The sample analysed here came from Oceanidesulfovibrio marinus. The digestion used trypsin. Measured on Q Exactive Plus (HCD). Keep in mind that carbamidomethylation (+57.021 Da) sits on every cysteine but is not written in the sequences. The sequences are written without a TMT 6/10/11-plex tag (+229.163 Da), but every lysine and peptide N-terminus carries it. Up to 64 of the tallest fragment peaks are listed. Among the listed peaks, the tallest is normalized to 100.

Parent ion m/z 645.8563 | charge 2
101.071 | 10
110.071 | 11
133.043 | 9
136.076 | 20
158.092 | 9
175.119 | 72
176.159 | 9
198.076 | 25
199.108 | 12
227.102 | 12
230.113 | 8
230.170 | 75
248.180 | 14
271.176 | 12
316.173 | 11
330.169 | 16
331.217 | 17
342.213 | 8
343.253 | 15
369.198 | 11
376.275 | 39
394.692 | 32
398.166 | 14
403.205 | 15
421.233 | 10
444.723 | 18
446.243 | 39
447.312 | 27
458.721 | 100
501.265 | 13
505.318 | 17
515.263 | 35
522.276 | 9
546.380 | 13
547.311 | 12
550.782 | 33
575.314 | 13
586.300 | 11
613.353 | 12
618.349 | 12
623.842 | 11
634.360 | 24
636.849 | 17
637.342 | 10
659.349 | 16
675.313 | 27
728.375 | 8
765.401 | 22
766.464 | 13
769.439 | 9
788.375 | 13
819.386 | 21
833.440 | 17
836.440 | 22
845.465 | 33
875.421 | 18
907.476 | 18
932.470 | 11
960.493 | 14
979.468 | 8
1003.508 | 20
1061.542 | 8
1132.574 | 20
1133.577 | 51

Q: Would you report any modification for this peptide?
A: Negative.

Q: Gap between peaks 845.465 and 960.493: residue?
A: With a residue mass of 115.027, aspartate (D) matches the gap of 115.028.

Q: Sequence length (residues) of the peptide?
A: The peptide has 10 residues.

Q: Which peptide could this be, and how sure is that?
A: TDAAACIAIR
Confidence in the match: 0.99

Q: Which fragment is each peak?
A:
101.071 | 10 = n/a
110.071 | 11 = n/a
133.043 | 9 = imm(C(cam))
136.076 | 20 = n/a
158.092 | 9 = y1-NH3
175.119 | 72 = y1
176.159 | 9 = n/a
198.076 | 25 = n/a
199.108 | 12 = n/a
227.102 | 12 = n/a
230.113 | 8 = n/a
230.170 | 75 = whole tag
248.180 | 14 = n/a
271.176 | 12 = y2-NH3
316.173 | 11 = n/a
330.169 | 16 = n/a
331.217 | 17 = b1
342.213 | 8 = y3-NH3
343.253 | 15 = n/a
369.198 | 11 = n/a
376.275 | 39 = n/a
394.692 | 32 = n/a
398.166 | 14 = n/a
403.205 | 15 = n/a
421.233 | 10 = n/a
444.723 | 18 = n/a
446.243 | 39 = b2
447.312 | 27 = n/a
458.721 | 100 = n/a
501.265 | 13 = n/a
505.318 | 17 = n/a
515.263 | 35 = n/a
522.276 | 9 = n/a
546.380 | 13 = n/a
547.311 | 12 = n/a
550.782 | 33 = n/a
575.314 | 13 = n/a
586.300 | 11 = n/a
613.353 | 12 = n/a
618.349 | 12 = n/a
623.842 | 11 = n/a
634.360 | 24 = n/a
636.849 | 17 = precursor-H2O²⁺
637.342 | 10 = precursor-NH3²⁺
659.349 | 16 = n/a
675.313 | 27 = n/a
728.375 | 8 = n/a
765.401 | 22 = n/a
766.464 | 13 = n/a
769.439 | 9 = n/a
788.375 | 13 = n/a
819.386 | 21 = b6
833.440 | 17 = n/a
836.440 | 22 = n/a
845.465 | 33 = y8
875.421 | 18 = n/a
907.476 | 18 = n/a
932.470 | 11 = b7
960.493 | 14 = y9
979.468 | 8 = n/a
1003.508 | 20 = b8
1061.542 | 8 = n/a
1132.574 | 20 = n/a
1133.577 | 51 = n/a
Probable co-eluting peptide: EYHEQLAAMEEK, 3+, precursor 646.00. Ions: y1 376.275, y2 505.318, b2 522.276, y3 634.360, y4 765.401, b4 788.375, y5 836.440, y6 907.476